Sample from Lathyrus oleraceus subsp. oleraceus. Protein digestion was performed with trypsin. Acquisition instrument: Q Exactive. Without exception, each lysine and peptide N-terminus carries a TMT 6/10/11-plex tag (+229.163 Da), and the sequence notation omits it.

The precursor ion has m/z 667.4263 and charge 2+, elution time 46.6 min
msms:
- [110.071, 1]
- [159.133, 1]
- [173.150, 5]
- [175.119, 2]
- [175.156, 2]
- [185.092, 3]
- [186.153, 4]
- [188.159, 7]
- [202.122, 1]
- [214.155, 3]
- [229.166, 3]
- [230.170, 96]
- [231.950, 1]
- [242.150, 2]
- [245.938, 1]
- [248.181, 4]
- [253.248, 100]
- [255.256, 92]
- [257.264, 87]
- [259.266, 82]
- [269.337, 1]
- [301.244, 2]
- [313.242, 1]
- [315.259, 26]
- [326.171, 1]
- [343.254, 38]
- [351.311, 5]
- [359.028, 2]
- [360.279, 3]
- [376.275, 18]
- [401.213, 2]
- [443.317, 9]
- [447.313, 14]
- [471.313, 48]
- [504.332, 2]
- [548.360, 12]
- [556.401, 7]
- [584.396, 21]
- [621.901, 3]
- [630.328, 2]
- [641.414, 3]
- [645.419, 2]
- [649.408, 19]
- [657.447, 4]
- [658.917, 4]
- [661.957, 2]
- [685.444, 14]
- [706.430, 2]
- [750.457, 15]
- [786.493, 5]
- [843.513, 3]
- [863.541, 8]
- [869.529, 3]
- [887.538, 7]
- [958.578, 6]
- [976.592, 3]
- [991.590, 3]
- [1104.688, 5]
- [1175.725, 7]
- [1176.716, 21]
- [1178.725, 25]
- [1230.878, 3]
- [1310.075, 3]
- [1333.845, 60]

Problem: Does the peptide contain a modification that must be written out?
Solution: Modifications to report: none.

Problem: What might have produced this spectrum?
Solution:
  LQLTTTAK - 0.99

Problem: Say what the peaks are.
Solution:
230.170	tag ion
1333.845	prec
471.313	b2
343.254	b1
315.259	a1
584.396	b3
649.408	y4
376.275	y1
750.457	y5
447.313	y2
685.444	b4
548.360	y3
443.317	a2
863.541	y6
556.401	a3
887.538	b6
958.578	b7
786.493	b5
658.917	prec-NH3^2+
657.447	a4
869.529	b6-H2O
991.590	y7